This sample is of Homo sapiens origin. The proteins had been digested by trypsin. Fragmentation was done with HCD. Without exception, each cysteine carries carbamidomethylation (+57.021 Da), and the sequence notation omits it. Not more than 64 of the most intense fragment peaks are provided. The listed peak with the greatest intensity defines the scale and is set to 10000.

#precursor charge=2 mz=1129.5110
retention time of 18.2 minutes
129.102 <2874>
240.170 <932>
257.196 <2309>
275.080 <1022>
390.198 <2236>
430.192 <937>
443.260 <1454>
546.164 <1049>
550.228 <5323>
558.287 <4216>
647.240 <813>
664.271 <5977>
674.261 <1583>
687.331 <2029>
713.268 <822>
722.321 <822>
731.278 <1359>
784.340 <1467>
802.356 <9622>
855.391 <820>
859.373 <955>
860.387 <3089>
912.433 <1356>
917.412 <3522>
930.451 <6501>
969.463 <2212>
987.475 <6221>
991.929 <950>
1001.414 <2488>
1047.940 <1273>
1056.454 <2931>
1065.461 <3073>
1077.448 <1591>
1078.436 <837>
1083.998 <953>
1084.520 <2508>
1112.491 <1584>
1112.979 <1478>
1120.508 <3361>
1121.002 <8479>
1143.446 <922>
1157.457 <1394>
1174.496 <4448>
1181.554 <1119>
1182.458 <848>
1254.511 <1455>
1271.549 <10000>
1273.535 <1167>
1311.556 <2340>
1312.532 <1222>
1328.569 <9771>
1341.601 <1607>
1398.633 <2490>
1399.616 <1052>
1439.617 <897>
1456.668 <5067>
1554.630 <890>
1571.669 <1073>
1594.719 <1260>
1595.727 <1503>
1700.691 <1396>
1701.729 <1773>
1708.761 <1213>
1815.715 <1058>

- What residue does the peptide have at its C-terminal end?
  Lysine, symbol K.

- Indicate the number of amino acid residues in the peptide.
  The peptide is 20 residues long.

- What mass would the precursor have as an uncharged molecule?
  2257.007 Da, found by subtracting 1.00728 from the m/z and multiplying the difference by 2.

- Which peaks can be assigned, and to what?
  y3 = 390.198, y4 = 550.228, y5 = 664.271, y7 = 860.387, y8 = 917.412, y9 = 1077.448, y10 = 1174.496, y11 = 1271.549, y12 = 1328.569, y13 = 1456.668, y18^2 = 1001.414, y19^2 = 1065.461, b2 = 257.196, b4 = 443.260, b5 = 558.287, b6 = 687.331, b7 = 802.356, b8 = 930.451, b9 = 987.475, b10 = 1084.520, b12 = 1341.601, b13 = 1398.633, b18^2 = 991.929, b19^2 = 1056.454, y1-H2O = 129.102, y5-NH3 = 647.240, y11-NH3 = 1254.511, y12-NH3 = 1311.556, b2-NH3 = 240.170, b7-H2O = 784.340, b8-H2O = 912.433, b9-H2O = 969.463, b19-NH3^2 = 1047.940, precursor-H2O^2 = 1120.508, precursor-NH3^2 = 1121.002, int(NC) = 275.080, int(KGED) = 430.192

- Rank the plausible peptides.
  KKGEDEDKGPPCGPVNCNEK 99%

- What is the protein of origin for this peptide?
  Proteasome activator complex subunit 1 (PSME1, Q06323), residues 90 to 109.

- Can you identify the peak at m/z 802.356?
  m/z 802.356 represents b7, namely the first 7 residues (KKGEDED), charge 1+.